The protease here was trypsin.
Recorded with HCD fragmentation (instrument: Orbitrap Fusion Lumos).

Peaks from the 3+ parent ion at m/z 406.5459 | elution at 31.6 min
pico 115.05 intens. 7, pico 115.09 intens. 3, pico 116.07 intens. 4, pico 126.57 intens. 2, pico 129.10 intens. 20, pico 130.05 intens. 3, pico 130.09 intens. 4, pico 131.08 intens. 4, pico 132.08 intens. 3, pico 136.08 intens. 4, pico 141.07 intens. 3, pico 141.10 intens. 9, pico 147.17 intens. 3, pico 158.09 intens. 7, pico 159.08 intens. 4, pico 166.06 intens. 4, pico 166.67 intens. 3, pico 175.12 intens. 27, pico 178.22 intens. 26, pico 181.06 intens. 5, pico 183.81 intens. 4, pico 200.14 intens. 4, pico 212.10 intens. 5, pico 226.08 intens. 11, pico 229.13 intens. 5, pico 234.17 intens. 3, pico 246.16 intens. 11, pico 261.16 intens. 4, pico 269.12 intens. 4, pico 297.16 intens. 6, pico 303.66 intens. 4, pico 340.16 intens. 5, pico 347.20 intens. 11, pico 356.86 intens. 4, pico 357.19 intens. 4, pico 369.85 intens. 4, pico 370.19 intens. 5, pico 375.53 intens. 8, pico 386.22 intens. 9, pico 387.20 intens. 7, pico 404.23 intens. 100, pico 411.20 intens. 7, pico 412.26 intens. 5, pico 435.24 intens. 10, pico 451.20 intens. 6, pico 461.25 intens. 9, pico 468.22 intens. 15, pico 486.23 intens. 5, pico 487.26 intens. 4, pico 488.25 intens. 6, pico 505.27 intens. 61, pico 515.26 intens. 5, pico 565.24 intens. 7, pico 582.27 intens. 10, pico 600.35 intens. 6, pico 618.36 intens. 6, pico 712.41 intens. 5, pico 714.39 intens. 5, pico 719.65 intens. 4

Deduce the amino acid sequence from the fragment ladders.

The neutral mass of the precursor (m/z 406.5459, 3+) is 1216.616 Da.

y series (read from the C-terminus; start 19.018, water plus a proton):
y1 175.12: +156.10 = R
y2 246.16: +71.04 = A
y3 347.20: +101.04 = T
y4 404.23: +57.03 = G
y5 505.27: +101.04 = T
y6 618.36: +113.09 = L/I
From the last y ion to the whole peptide (MH+): 599.26 = an unassigned stretch

Result: {599.26}LTGTAR, incomplete where a mass is shown. Leu and Ile weigh the same, so both are written L.

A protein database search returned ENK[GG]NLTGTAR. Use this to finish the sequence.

- ENK[GG]N: calculated 599.266, observed 599.26
The peptide's calculated mass is 1216.616 Da.

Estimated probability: 99%
Fragment annotation: 175.12: y1 +R | 246.16: y2 +A | 347.20: y3 +T | 404.23: y4 +G | 505.27: y5 +T | 618.36: y6 +L | 486.23: b3 +ENK[GG] | 158.09: y1-NH3 | 229.13: y2-NH3 | 386.22: y4-H2O | 387.20: y4-NH3 | 487.26: y5-H2O | 488.25: y5-NH3 | 600.35: y6-H2O | 714.39: y7-H2O | 226.08: b2-H2O | 468.22: b3-H2O | 582.27: b4-H2O | 131.08: TG-CO internal | 141.07: TG-H2O internal | 159.08: TG internal | 357.19: NK[GG] internal